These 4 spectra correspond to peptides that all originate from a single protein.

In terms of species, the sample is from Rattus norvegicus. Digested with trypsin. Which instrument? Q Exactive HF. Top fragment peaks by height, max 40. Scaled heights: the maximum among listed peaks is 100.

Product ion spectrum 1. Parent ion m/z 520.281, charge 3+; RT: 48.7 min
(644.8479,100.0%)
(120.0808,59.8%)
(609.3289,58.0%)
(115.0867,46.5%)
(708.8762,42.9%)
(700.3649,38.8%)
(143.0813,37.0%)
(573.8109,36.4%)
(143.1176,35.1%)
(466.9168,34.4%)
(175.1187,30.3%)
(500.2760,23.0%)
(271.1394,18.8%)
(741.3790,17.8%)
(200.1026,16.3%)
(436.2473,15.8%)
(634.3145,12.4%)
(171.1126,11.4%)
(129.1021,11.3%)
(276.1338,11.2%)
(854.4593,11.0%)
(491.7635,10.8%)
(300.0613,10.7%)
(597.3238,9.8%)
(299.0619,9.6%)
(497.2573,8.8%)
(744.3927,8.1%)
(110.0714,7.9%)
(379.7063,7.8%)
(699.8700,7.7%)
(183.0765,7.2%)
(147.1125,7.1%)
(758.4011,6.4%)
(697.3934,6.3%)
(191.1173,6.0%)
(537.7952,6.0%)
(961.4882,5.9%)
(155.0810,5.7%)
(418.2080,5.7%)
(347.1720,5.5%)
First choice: AAQAAFQLGSPWRR, probability 99%
Peak assignments:
a2 115.0867
Imm-F 120.0808
b2 143.0813
LG-CO internal 143.1176
LG internal 171.1126
y1 175.1187
AQ internal 200.1026
b3 271.1394
FQ internal 276.1338
AFQ internal 347.1720
y6(2+) 379.7063
QAAF internal 418.2080
y7(2+) 436.2473
y8-NH3(2+) 491.7635
y8(2+) 500.2760
y9(2+) 573.8109
y4-NH3 597.3238
y10(2+) 609.3289
y11(2+) 644.8479
y12-H2O(2+) 699.8700
y12-NH3(2+) 700.3649
y12(2+) 708.8762
y6-NH3 741.3790
y13(2+) 744.3927
y6 758.4011
y7-NH3 854.4593

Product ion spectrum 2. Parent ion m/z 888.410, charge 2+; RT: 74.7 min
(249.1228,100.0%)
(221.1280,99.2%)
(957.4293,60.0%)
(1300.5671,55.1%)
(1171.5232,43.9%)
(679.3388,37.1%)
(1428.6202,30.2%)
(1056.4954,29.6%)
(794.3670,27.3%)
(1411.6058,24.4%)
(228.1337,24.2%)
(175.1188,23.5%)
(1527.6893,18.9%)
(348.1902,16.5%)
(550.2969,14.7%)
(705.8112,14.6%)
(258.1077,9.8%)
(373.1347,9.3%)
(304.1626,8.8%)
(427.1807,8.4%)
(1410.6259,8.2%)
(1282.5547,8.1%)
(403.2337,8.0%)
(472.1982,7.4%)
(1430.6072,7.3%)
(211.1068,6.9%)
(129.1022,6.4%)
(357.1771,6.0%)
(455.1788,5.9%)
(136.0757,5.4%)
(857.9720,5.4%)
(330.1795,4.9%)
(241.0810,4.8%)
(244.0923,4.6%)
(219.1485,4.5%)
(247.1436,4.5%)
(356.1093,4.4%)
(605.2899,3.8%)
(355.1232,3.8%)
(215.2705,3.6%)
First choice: TFVQEDVYDEFVER, probability 99%
Peak assignments:
Imm-Y 136.0757
y1 175.1188
FV-CO internal 219.1485
a2 221.1280
VQ internal 228.1337
FV internal 247.1436
b2 249.1228
QE internal 258.1077
y2 304.1626
b3-H2O 330.1795
b3 348.1902
QED-H2O internal 355.1232
VQE internal 357.1771
QED internal 373.1347
y3 403.2337
y4 550.2969
b5 605.2899
y5 679.3388
y11-H2O(2+) 705.8112
y6 794.3670
y7 957.4293
y8 1056.4954
y9 1171.5232
y10-H2O 1282.5547
y10 1300.5671
y11-H2O 1410.6259
y11-NH3 1411.6058
y11 1428.6202
y12 1527.6893

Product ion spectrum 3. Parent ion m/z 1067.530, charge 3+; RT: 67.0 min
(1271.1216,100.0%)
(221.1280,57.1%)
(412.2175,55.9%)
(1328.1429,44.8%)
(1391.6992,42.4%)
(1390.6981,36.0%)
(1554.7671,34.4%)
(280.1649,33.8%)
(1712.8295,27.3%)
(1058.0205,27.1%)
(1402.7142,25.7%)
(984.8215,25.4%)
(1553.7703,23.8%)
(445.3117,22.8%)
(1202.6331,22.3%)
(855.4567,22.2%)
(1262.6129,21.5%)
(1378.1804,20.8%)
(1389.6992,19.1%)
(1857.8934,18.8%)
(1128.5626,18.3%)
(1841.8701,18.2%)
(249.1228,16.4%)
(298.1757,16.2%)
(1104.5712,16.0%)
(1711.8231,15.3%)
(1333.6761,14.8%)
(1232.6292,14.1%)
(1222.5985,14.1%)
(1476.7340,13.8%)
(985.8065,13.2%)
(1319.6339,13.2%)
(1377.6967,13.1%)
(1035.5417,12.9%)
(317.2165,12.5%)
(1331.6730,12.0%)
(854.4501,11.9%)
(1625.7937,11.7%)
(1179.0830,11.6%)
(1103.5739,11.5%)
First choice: TFPTVNPSTGEVIC(+125.05)QVAEGNKEDVDKAVK, probability 99%
Peak assignments:
a2 221.1280
b2 249.1228
PTV-H2O internal 280.1649
PTV internal 298.1757
y3 317.2165
PTVN internal 412.2175
y4 445.3117
y27(3+) 984.8215
y18(2+) 1035.5417
y20(2+) 1128.5626
y21(2+) 1179.0830
y11 1202.6331
y22(2+) 1222.5985
y23-NH3(2+) 1262.6129
y23(2+) 1271.1216
y24-NH3(2+) 1319.6339
y24(2+) 1328.1429
y12 1331.6730
y25(2+) 1377.6967
y13 1402.7142
y27(2+) 1476.7340
y16 1857.8934

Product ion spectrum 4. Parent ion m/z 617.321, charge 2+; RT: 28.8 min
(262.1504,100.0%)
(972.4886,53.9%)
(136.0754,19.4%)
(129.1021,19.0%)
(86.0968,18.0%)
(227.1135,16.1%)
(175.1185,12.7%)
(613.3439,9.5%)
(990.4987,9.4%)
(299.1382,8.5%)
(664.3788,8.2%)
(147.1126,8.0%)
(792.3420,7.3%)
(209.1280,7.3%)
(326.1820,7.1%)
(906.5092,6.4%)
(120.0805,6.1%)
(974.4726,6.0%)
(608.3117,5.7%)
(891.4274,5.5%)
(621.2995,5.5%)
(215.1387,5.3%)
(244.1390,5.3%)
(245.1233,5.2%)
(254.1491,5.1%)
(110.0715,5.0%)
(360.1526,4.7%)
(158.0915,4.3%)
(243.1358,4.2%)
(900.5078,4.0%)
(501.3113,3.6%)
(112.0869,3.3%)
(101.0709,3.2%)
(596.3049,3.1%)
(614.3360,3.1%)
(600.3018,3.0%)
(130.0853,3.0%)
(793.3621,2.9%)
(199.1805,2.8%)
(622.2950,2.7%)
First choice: SRVVGNPFDSR, probability 99%
Peak assignments:
Imm-R-NH3 112.0869
Imm-F 120.0805
y1-NH3 158.0915
y1 175.1185
b2-NH3 227.1135
b2 244.1390
y2-NH3 245.1233
y2 262.1504
b3-NH3 326.1820
y3-NH3 360.1526
parent-H2O(2+) 608.3117
b6 613.3439
y5 621.2995
y8 891.4274
b9 972.4886
y9 990.4987

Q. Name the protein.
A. Aldehyde dehydrogenase, mitochondrial (Aldh2, P11884).

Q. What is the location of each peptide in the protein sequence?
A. TFPTVNPSTGEVICQVAEGNKEDVDKAVK (55-83), AAQAAFQLGSPWRR (84-97), TFVQEDVYDEFVER (327-340), SRVVGNPFDSR (347-357).

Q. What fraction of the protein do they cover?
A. 13%, that is 68 of 519 residues.